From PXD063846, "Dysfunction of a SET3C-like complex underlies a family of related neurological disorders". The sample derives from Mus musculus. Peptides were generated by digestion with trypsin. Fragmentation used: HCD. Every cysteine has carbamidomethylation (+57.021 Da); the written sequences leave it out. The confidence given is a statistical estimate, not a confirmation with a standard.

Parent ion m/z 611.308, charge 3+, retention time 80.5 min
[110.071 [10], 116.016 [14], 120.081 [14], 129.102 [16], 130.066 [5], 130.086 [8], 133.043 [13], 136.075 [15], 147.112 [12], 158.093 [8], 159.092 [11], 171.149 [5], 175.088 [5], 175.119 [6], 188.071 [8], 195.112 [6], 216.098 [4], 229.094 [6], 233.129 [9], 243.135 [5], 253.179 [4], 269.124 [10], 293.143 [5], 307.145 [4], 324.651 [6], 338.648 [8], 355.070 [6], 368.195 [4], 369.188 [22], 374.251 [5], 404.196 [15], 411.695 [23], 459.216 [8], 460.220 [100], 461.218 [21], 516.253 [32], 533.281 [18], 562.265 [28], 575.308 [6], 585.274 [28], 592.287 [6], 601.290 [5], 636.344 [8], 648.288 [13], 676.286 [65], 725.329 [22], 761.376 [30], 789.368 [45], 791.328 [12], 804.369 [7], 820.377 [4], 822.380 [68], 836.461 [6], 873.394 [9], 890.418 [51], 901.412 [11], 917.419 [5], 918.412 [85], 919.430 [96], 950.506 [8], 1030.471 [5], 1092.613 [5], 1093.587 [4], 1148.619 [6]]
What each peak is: 175.119 is y1 +R; 374.251 is y3 +AK; 636.344 is y5 +FD; 836.461 is y7 +TV; 950.506 is y8 +N; 269.124 is b2 +(+26)-NQ; 368.195 is b3 +V; 158.093 is y1-NH3; 120.081 is F immonium
Proposed peptide: (+26)-NQVAMNPTNTVFDAKR (very low, 35%)
Precursor neutral mass: 1830.902 Da